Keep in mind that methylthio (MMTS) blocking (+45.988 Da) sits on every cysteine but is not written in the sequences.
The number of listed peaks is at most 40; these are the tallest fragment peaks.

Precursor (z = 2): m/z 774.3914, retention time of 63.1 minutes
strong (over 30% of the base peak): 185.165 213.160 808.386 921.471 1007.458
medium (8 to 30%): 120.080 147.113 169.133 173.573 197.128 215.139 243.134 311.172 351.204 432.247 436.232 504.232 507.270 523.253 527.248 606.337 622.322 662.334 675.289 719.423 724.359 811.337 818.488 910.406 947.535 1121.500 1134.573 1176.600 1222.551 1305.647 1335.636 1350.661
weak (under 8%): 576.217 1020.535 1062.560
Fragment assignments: 147.113 (y1 +K), 432.247 (y4 +VGE), 662.334 (y6 +TE), 811.337 (y7 +C), 910.406 (y8 +V), 1007.458 (y9 +P), 504.232 (y9^2+), 1121.500 (y10 +N), 1222.551 (y11 +T), 1335.636 (y12 +L), 213.160 (b2 +IV), 185.165 (a2), 169.133 (internal PV-CO), 197.128 (internal PV), 215.139 (internal LT), 311.172 (internal NPV), 576.217 (internal PVCTE), 675.289 (internal PVCTEV)
Ranked matches:
- IVLTNPVCTEVGEK (99%)
Elemental formula: C66H114N16O22S2
Monoisotopic mass: 1546.7735 Da
Precursor error: -3.4 ppm
Explained intensity: 53%
Bond coverage: 9 of 13
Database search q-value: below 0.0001
Precursor neutral mass: 1546.768 Da
Order taken from the database: I1-V2, T9-E10, V11-E13

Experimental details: Sample from Mus musculus. The study compares the lacrimal gland proteome of a mouse model of Sjögren's disease and aqueous-deficient dry eye with wild-type control mice. Lacrimal glands from 38-week-old male NOD-derived NOR/LtJ mice and age- and sex-matched BALB/c controls were analysed by label-free quantitative proteomics. Sample details: material: lacrimal gland; strain: NOR/LtJ (NOD-derived); health: Sjögren's disease model (dry eye); time: 38 weeks of age; extract: urea lysate, S-Trap tryptic digest. Digestion of the proteins employed trypsin. Spectra from Orbitrap Fusion ETD, fragmentation method HCD.